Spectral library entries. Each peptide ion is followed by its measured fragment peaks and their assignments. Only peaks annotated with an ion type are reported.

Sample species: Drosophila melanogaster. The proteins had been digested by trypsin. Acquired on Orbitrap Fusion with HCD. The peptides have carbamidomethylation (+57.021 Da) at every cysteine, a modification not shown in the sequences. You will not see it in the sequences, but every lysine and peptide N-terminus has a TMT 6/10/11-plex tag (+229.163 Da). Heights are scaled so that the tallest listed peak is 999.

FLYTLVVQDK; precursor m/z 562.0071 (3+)
120.081 999 imm F
136.075 381 imm Y
213.159 39 LV internal
228.134 79 VQ internal
230.170 566 intact tag
301.179 147 y3-H2O++
349.243 54 a1+
376.275 832 y1+
377.238 259 b1+
490.323 357 b2+
491.301 478 y2+
601.350 65 y3-H2O+
602.334 185 y3-NH3+
619.360 408 y3+
625.391 36 a3+
653.385 423 b3+
718.428 257 y4+
726.438 86 a4+
736.422 353 b4-H2O+
754.433 774 b4+
839.525 64 a5+
849.507 94 b5-H2O+
867.517 315 b5+
966.590 63 b6+
Match probability: 0.99